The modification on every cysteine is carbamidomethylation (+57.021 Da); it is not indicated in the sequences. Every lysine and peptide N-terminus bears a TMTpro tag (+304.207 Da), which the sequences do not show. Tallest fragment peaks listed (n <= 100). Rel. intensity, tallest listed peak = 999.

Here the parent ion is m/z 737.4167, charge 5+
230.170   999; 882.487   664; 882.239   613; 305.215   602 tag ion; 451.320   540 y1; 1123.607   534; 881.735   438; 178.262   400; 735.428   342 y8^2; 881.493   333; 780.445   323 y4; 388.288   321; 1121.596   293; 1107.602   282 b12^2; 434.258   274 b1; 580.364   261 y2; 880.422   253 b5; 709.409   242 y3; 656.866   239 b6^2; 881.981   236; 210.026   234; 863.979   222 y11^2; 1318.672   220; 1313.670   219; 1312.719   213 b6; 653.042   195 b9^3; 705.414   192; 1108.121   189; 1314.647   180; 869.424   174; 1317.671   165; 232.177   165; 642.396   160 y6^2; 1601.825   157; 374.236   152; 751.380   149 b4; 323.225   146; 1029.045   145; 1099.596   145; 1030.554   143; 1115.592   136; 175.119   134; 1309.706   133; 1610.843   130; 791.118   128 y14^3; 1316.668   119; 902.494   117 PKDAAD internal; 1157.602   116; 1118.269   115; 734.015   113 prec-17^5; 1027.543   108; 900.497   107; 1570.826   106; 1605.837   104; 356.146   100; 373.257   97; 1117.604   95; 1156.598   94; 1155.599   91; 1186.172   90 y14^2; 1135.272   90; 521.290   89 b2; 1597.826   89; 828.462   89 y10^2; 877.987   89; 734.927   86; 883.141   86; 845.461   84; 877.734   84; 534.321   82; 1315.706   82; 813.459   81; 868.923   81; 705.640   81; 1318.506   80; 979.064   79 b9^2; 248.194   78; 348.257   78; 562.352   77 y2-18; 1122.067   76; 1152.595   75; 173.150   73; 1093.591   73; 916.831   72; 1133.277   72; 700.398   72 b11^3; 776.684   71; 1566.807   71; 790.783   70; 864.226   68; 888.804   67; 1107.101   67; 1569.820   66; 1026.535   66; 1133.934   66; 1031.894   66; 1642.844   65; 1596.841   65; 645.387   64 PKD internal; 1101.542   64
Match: ESTEEKPKDAADGEAKAEEK
Assignment confidence: near certain
Mods: only the fixed ones | Calculated monoisotopic mass: 3682.0380 Da | Share of listed intensity explained: 31% | Bond coverage: 14 of 19 | Protein match: Brain acid soluble protein 1 (Basp1, Q91XV3) | Position in protein: 53-72 | Organism: Mus musculus

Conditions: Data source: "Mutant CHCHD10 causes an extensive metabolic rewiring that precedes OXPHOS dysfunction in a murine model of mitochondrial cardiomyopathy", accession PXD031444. The specimen is from Mus musculus. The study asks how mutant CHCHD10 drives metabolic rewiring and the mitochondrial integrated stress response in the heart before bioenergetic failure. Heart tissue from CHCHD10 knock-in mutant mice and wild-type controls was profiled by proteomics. Recorded for this sample: material: heart. Peptides were produced with trypsin as the protease. Recorded with HCD fragmentation (instrument: Orbitrap Fusion Lumos).